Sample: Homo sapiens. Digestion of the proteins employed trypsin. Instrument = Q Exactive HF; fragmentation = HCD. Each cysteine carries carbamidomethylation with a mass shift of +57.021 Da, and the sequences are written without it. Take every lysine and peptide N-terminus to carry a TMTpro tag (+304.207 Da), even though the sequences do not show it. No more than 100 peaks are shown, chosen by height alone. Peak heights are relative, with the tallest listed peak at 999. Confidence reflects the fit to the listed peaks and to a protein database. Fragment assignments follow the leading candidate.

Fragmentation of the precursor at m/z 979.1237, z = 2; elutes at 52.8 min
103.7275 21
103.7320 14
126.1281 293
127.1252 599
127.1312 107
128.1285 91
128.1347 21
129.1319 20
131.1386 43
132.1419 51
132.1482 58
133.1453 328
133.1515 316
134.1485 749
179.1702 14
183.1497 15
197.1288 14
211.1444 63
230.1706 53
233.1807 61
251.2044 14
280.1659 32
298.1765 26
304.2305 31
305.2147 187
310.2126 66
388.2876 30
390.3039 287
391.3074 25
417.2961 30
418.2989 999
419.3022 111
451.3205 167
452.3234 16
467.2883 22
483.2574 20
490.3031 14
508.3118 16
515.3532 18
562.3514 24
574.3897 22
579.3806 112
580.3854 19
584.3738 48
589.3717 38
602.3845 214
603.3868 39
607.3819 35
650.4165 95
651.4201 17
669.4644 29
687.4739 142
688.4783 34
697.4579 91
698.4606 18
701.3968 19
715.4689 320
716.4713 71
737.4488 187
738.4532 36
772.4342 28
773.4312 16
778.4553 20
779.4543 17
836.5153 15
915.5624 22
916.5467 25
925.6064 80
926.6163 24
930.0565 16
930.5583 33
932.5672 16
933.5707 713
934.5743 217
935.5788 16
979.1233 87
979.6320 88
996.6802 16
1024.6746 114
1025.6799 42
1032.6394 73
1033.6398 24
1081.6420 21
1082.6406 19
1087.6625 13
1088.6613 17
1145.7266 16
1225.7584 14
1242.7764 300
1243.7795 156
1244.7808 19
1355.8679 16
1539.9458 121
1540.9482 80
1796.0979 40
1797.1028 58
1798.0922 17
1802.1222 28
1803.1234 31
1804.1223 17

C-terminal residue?
K (lysine).

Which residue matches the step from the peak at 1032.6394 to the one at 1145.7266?
The residue mass of leucine or isoleucine (L/I) is 113.0841, which matches the gap of 113.0872.

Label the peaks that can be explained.
126.1281 reporter ion; 127.1252 reporter ion; 127.1312 reporter ion; 128.1285 reporter ion; 128.1347 reporter ion; 129.1319 reporter ion; 131.1386 reporter ion; 132.1419 reporter ion; 132.1482 reporter ion; 133.1453 reporter ion; 133.1515 reporter ion; 134.1485 reporter ion; 183.1497 int IP-CO; 197.1288 int VP; 211.1444 int IP; 280.1659 int PSI-H2O; 298.1765 int PSI; 305.2147 whole tag; 310.2126 int PLV; 390.3039 a1+; 391.3074 a1+ isotope; 418.2989 b1+; 419.3022 b1+ isotope; 451.3205 y1+; 452.3234 y1+ isotope; 467.2883 y6++; 483.2574 int PVSAQ; 508.3118 y7-NH3++; 515.3532 b2+; 562.3514 y2-NH3+; 574.3897 a3+; 579.3806 y2+; 580.3854 y2+ isotope; 584.3738 b3-H2O+; 602.3845 b3+; 603.3868 b3+ isotope; 607.3819 int PSIPLV; 650.4165 y3+; 651.4201 y3+ isotope; 687.4739 a4+; 688.4783 a4+ isotope; 697.4579 b4-H2O+; 698.4606 b4-H2O+ isotope; 715.4689 b4+; 716.4713 b4+ isotope; 737.4488 y4+; 738.4532 y4+ isotope; 836.5153 y5+; 915.5624 y6-H2O+; 916.5467 y6-NH3+; 925.6064 b6+; 926.6163 b6+ isotope; 933.5707 y6+; 934.5743 y6+ isotope; 935.5788 y6+ 2nd isotope; 979.1233 p++; 979.6320 p++ isotope; 996.6802 a7+; 1024.6746 b7+; 1025.6799 b7+ isotope; 1032.6394 y7+; 1033.6398 y7+ isotope; 1145.7266 y8+; 1225.7584 y9-NH3+; 1242.7764 y9+; 1243.7795 y9+ isotope; 1244.7808 y9+ 2nd isotope; 1355.8679 y10+; 1539.9458 y12+; 1540.9482 y12+ isotope

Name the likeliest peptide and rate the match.
LPSIPLVPVSAQK
Match confidence: 99%